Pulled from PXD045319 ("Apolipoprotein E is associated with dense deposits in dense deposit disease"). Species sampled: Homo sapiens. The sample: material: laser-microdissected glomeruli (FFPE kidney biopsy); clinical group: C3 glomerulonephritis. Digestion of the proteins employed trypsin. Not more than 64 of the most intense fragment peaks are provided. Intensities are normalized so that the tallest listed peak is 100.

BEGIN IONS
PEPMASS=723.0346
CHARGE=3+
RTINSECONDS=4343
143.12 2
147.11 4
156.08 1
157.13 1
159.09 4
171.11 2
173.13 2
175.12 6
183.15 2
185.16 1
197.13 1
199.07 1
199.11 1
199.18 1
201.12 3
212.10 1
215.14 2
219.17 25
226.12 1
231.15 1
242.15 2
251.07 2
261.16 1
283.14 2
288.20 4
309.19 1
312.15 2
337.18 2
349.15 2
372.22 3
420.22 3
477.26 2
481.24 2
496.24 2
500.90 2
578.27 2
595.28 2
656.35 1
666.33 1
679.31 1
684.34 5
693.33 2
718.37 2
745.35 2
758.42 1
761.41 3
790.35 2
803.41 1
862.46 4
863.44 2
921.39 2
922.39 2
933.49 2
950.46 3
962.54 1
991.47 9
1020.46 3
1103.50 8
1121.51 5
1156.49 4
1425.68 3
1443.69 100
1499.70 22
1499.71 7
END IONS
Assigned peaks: 147.11 = y1; 477.26 = y5; 761.41 = y8; 862.46 = y9; 933.49 = y10; 578.27 = b5; 790.35 = b7; 921.39 = b8; 1020.46 = b9; 1121.51 = b10; 1103.50 = b10-H2O
Hits:
1. C[+39.9949]LAIHPDMVTIATGQVAGTTK | unlikely, 35%
2. something unlisted | likely, 65%
Observed mass: 2166.082 Da